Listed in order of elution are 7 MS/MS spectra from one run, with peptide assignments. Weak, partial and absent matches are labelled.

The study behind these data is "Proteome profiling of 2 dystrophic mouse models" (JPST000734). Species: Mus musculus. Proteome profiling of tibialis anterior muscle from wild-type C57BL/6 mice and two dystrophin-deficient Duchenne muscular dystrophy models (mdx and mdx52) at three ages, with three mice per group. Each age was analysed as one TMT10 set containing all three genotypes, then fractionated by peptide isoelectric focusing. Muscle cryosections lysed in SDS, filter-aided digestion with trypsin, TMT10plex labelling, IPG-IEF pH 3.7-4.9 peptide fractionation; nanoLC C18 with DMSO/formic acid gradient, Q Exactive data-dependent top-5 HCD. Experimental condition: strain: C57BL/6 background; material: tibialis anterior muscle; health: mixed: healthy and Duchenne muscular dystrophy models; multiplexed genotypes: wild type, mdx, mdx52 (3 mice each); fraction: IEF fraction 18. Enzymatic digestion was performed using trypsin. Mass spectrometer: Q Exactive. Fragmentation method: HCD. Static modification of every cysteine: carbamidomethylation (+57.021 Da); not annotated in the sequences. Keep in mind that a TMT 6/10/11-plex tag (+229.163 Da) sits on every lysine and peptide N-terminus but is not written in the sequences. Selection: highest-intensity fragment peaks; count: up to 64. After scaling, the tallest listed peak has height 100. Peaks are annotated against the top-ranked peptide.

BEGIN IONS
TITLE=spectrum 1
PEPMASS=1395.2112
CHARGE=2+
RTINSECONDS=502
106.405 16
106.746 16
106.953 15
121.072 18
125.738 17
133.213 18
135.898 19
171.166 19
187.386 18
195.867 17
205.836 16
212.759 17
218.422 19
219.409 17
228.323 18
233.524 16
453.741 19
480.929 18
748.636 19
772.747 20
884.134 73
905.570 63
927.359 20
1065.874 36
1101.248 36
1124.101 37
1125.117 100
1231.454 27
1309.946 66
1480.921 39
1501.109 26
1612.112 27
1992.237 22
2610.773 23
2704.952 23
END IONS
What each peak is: no assignments
Peptide: no peptide assigned

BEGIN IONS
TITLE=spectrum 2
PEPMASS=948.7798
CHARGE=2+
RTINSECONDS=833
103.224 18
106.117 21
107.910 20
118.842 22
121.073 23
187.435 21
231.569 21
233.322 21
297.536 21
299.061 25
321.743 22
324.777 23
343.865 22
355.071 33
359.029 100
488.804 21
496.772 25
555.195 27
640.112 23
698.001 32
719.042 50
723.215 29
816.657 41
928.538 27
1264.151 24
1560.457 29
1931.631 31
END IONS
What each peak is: no assignments
Peptide: none found

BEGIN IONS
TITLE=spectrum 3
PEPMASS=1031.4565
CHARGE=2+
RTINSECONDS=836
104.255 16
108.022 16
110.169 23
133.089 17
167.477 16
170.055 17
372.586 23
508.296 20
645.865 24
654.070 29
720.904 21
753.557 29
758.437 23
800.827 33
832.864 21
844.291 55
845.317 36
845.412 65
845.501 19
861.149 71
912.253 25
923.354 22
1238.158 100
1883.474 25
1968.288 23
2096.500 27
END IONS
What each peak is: no assignments
Peptide: no reliable match

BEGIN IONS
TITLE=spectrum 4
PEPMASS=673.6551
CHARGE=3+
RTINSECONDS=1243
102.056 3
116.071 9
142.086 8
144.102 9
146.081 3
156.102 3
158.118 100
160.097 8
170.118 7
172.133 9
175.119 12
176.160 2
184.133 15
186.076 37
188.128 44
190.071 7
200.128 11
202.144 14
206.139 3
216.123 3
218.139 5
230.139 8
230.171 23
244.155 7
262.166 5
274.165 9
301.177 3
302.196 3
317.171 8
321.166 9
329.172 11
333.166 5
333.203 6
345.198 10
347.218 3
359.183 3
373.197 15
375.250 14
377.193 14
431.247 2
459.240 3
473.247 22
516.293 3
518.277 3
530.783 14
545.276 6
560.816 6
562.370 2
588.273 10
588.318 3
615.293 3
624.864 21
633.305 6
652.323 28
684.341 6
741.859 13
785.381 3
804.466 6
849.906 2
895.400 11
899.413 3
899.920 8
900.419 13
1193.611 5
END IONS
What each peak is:
175.12	y1
230.17	whole tag
345.20	b1
431.25	a2
459.24	b2
473.25	y4-CH4SO
518.28	a3
588.27	y5-CH4SO
615.29	b4-H2O
633.31	b4
652.32	parent-CH4SO(3+)
684.34	b8(2+)
741.86	b9(2+)
785.38	b10(2+)
895.40	b6
Peptide: DNSSFDKDDSQM(ox)R
Est. probability: 0.85
Alternative assignments: another sequence or form 0.15
Mods: oxidation on M12 | Monoisotopic mass: 2017.9417 Da | Source protein: R3H domain containing 1 (R3hdm1, E9Q9Q2)

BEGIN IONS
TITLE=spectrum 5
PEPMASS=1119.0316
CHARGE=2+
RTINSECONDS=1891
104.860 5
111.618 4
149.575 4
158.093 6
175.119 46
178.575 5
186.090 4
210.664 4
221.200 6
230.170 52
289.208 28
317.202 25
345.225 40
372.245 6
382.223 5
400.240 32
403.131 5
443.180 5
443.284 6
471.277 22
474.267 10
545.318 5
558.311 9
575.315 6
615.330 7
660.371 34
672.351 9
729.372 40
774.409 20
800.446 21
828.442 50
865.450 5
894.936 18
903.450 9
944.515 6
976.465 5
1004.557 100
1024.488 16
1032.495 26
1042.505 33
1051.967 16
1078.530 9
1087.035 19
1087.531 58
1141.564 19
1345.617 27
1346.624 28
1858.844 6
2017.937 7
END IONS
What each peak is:
158.09	y1-NH3
175.12	y1
230.17	whole tag
289.21	a1
317.20	b1
400.24	b2-CH4SO
443.18	PTDE internal
471.28	b3-CH4SO
474.27	y4
558.31	b4-CH4SO
575.32	y5
615.33	b5-CH4SO
672.35	b6-CH4SO
729.37	b7-CH4SO
774.41	y7
828.44	b8-CH4SO
903.45	y8
1032.50	y9
1087.04	parent-CH4SO(2+)
1141.56	b11-CH4SO
1345.62	y12
1346.62	y12+i
Peptide: SM(ox)ASGGGVPTDEEQATGLER
Est. probability: 0.90
Mods: oxidation on M2 | Monoisotopic mass: 2236.0480 Da

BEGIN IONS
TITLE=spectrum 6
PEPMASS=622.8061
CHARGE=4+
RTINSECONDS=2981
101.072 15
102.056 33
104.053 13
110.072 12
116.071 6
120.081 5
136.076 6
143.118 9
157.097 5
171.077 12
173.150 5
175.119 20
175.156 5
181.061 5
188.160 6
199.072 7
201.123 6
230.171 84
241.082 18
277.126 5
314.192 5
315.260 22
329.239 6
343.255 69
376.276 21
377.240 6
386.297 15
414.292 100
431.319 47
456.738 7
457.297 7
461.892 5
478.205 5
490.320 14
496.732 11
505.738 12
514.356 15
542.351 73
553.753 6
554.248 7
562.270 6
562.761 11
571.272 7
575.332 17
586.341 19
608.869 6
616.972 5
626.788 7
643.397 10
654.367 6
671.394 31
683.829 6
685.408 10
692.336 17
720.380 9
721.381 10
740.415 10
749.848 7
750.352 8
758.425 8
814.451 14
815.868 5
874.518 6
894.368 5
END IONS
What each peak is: no assignments
Peptide: unknown

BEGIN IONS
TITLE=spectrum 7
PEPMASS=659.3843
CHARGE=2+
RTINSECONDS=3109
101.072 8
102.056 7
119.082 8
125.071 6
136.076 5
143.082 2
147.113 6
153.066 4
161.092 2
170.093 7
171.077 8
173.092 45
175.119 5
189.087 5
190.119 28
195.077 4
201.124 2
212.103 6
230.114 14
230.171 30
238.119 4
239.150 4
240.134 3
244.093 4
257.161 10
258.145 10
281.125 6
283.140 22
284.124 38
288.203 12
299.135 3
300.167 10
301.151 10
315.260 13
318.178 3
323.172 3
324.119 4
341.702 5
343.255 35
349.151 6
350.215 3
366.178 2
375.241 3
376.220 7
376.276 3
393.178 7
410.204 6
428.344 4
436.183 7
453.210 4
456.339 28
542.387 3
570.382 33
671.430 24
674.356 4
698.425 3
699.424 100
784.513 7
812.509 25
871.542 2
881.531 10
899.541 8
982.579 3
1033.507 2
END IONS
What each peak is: no assignments
Peptide: unidentified